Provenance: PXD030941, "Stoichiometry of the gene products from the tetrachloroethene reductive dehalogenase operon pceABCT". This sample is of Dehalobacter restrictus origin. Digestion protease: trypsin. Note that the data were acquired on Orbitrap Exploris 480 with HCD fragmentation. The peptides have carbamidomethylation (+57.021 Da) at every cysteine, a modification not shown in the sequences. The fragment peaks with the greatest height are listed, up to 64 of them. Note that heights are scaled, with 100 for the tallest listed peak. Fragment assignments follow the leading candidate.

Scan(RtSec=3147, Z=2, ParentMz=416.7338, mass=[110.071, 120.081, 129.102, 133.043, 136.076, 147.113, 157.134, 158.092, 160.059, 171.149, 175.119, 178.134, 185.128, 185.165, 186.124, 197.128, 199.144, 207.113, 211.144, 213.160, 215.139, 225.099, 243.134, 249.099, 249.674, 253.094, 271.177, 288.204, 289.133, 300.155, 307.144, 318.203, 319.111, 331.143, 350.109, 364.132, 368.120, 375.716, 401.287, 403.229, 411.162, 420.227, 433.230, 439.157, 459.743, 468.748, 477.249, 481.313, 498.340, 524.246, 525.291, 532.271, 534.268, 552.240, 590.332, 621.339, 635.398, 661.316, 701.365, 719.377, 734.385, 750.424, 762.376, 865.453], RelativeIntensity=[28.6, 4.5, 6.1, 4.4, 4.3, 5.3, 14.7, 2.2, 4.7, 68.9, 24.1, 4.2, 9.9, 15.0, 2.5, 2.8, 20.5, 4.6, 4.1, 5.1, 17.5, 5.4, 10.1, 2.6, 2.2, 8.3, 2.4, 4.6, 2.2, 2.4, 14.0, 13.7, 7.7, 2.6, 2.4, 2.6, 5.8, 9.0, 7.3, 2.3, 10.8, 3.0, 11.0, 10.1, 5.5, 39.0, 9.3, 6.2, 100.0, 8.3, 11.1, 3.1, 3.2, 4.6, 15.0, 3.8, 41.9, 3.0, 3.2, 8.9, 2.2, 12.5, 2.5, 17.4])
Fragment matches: 129.10 = y(1)-H2O; 133.04 = imm C(cam); 147.11 = y(1); 215.14 = a(2); 243.13 = b(2); 289.13 = y(2)-H2O; 307.14 = y(2); 420.23 = y(3); 477.25 = y(4); 590.33 = y(5); 701.37 = y(6)-H2O; 719.38 = y(6)
Possible peptides:
#1 IELGLCK, 0.90
Chemical formula: C36H65N9O11S | Monoisotopic mass: 831.4524 Da | Mass error: +0.7 ppm | Intensity explained: 14% | Cleavages seen: 6 of 6 | Source protein: SsrA-binding protein (smpB, A0A857DML6) | Location: 118-124 | Protein's organism: Dehalobacter restrictus | Residues whose order the peaks leave open: none
Probable co-eluting peptide: VVIADDHPLLR/3 at m/z 416.58, with 175.12 = y(1); 199.14 = b(2); 288.20 = y(2); 401.29 = y(3); 498.34 = y(4); 635.40 = y(5); 750.42 = y(6); 865.45 = y(7)